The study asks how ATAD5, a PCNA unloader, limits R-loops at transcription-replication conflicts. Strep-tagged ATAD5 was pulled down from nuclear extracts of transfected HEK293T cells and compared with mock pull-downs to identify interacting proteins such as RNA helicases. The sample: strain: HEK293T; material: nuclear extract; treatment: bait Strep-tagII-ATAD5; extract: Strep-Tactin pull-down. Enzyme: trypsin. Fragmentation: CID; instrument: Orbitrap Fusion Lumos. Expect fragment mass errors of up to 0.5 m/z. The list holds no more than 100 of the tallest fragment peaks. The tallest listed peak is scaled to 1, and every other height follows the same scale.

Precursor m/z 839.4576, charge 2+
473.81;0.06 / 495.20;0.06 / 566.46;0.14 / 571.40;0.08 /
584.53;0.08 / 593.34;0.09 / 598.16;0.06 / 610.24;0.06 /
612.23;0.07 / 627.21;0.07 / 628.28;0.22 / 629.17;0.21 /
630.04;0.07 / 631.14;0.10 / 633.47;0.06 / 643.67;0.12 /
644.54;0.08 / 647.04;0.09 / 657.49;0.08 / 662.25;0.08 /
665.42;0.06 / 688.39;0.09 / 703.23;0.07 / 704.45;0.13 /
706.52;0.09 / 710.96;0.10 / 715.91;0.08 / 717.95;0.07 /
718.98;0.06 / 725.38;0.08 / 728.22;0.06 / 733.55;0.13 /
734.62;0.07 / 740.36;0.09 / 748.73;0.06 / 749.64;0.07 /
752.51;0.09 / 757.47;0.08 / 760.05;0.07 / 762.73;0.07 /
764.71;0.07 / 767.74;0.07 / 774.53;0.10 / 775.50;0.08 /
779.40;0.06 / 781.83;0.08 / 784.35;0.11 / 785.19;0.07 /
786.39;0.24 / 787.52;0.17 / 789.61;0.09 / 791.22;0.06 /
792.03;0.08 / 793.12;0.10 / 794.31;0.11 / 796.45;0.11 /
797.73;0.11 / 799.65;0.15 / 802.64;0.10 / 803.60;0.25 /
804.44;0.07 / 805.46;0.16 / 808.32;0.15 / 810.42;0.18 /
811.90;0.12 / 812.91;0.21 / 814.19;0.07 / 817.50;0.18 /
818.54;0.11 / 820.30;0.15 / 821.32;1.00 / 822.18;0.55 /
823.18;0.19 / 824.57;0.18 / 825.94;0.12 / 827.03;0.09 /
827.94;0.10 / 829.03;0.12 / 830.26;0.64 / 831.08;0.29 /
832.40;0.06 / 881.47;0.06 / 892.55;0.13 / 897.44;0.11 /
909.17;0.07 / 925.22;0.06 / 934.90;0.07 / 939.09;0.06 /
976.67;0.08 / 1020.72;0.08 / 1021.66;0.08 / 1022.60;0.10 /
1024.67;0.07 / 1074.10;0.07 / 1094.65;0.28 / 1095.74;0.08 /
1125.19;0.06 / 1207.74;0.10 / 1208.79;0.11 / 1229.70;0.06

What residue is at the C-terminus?
K (lysine).

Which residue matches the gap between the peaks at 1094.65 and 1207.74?
The interval measures 113.09 and matches leucine or isoleucine (L/I), residue mass 113.08.

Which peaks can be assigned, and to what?
593.34 [y5+], 706.52 [y6+ +I], 892.55 [y8+ +EG], 1094.65 [y10+ +SD], 1207.74 [y11+ +I], 584.53 [b5+], 786.39 [b7+ +SD], 688.39 [y6-H2O+], 566.46 [b5-H2O+], 897.44 [b8-H2O+], 830.26 [p-H2O++], 1095.74 [y10+ isotope]

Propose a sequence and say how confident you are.
  ENVKISDEGIAYLVK: 99%

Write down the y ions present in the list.
y5, y6, y8, y10 and y11.

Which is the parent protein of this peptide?
Replication factor C subunit 4 (RFC4, P35249), residues 218 to 232.

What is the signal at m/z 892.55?
The signal at m/z 892.55 corresponds to y8+, namely the last 8 residues (EGIAYLVK), charge 1+.